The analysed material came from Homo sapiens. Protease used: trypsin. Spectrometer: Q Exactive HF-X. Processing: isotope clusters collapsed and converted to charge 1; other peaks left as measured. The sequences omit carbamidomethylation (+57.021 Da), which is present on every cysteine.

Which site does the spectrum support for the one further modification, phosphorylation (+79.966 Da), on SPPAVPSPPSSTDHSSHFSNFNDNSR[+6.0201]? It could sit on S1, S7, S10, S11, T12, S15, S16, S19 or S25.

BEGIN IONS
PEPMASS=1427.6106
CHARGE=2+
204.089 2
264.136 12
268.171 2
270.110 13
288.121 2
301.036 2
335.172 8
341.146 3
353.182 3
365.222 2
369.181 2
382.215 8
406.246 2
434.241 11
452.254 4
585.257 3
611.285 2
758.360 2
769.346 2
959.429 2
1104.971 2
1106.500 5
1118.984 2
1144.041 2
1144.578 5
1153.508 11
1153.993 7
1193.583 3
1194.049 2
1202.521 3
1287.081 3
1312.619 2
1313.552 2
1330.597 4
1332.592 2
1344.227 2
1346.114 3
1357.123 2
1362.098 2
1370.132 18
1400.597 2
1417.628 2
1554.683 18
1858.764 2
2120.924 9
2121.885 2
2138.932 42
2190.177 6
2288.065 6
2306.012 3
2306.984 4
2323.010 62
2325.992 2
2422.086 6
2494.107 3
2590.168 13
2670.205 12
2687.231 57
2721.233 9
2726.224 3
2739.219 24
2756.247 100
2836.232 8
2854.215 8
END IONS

The peptide is S[+79.9663]PPAVPSPPSSTDHSSHFSNFNDNSR[+6.0201], with the modification on S1. The observation of y21+ at 2323.010, y24+ at 2590.168 and y25+ at 2687.231 is consistent with S1 and inconsistent with S7. ion(s): y19+ at 2138.932, y21+ at 2323.010 and y25+ at 2687.231 | fits: S1 | does not fit: S10. Evidence: y19+ at 2138.932, y21+ at 2323.010 and y25+ at 2687.231. Fits S1. Does not fit S11.

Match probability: 99%
Peak annotations: y2+ (268.171), y3+ (382.215), y5+ (611.285), y6+ (758.360), y8+ (959.429), y9+ (1106.500), y11+ (1330.597), y12+ (1417.628), y13+ (1554.683), y19+ (2138.932), y21+ (2323.010), y22+ (2422.086), y24+ (2590.168), y25+ (2687.231), y11-NH3+ (1313.552), y12-NH3+ (1400.597), y19-H2O+ (2120.924), y19-NH3+ (2121.885), y20-NH3++ (1104.971), y21-NH3+ (2306.012), y21-NH3++ (1153.508), y24-NH3++ (1287.081), y25-NH3+ (2670.205), b3-H3PO4+ (264.136), b4-H3PO4+ (335.172), b5-H3PO4+ (434.241), precursor+ (2854.215), int(PPAV) (365.222), int(SPPS) (369.181), int(PAVPS) (452.254), int(PPSSTD) (585.257)